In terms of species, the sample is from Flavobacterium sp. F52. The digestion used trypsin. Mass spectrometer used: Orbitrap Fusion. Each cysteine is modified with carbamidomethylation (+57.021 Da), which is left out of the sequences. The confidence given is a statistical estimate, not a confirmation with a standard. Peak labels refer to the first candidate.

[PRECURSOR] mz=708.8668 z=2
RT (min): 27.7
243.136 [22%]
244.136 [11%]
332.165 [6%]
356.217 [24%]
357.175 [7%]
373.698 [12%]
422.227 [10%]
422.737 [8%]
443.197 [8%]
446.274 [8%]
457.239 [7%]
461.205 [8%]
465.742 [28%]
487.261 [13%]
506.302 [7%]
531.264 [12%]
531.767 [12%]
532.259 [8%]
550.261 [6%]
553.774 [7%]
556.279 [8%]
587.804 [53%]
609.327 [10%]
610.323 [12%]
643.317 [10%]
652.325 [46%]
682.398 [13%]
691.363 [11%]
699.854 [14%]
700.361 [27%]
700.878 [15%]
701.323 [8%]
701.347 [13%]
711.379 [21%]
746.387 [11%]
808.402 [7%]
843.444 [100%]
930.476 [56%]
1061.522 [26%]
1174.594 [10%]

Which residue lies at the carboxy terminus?
It is arginine (R).

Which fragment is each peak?
mz,ion
843.44,y7
930.48,y8
587.80,y10^2
652.33,y11^2
465.74,y8^2
700.36,precursor-NH3^2
1061.52,y9
356.22,b3
243.14,b2
699.85,precursor-H2O^2
487.26,b4
531.77,y9^2 isotope
531.26,y9^2
373.70,y6^2
746.39,y6
1174.59,y10
422.23,y7^2
609.33,y5
643.32,y11-H2O^2
461.21,int. EIMS
556.28,b5-H2O
446.27,y4
457.24,y8-NH3^2
808.40,b7
332.17,int. IMS

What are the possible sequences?
1. IEIMSPHYSALR - firm

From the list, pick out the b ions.
b2, b3, b4 and b7.